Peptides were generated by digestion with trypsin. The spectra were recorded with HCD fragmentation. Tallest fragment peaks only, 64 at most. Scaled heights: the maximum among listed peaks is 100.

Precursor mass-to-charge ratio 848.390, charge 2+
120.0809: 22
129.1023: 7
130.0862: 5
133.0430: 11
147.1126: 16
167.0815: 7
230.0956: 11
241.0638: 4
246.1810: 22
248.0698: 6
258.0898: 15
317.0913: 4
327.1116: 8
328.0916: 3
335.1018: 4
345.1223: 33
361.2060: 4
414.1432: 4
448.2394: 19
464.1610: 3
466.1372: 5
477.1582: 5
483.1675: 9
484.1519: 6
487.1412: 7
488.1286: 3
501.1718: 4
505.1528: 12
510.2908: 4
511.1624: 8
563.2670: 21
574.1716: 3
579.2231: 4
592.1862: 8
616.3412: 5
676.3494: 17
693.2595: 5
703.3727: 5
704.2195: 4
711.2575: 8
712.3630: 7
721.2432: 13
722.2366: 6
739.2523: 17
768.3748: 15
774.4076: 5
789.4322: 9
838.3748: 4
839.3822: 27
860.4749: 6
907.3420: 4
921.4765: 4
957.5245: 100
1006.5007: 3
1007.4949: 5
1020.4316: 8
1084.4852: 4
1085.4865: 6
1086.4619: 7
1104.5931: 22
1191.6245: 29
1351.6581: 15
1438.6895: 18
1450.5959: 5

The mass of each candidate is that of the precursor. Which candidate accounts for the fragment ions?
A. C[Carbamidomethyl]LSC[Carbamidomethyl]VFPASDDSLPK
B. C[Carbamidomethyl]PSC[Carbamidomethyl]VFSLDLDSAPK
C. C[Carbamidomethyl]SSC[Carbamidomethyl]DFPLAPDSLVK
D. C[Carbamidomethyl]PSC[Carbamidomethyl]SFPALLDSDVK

Option D, C[Carbamidomethyl]PSC[Carbamidomethyl]SFPALLDSDVK. How many b and y ions does each candidate match? 2 for A, 8 for B, 6 for C and 22 for D.

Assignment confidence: almost certain, 99%
Interpreted peaks: 147.1126 y_1+; 246.1810 y_2+; 361.2060 y_3+; 448.2394 y_4+; 563.2670 y_5+; 676.3494 y_6+; 789.4322 y_7+; 860.4749 y_8+; 957.5245 y_9+; 1104.5931 y_10+; 1191.6245 y_11+; 1351.6581 y_12+; 1438.6895 y_13+; 768.3748 y_14++; 258.0898 b_2+; 345.1223 b_3+; 505.1528 b_4+; 592.1862 b_5+; 739.2523 b_6+; 907.3420 b_8+; 1020.4316 b_9+; 1450.5959 b_13+; 129.1023 y_1-H2O+; 130.0862 y_1-NH3+; 327.1116 b_3-H2O+; 487.1412 b_4-H2O+; 574.1716 b_5-H2O+; 721.2432 b_6-H2O+; 133.0430 a_1+; 230.0956 a_2+; 477.1582 a_4+; 711.2575 a_6+; 839.3822 parent-H2O++; 248.0698 int SC[Carbamidomethyl]; 317.0913 int SC[Carbamidomethyl]S-H2O; 335.1018 int SC[Carbamidomethyl]S; 510.2908 int PALLD; 579.2231 int PSC[Carbamidomethyl]SF; 120.0809 imm F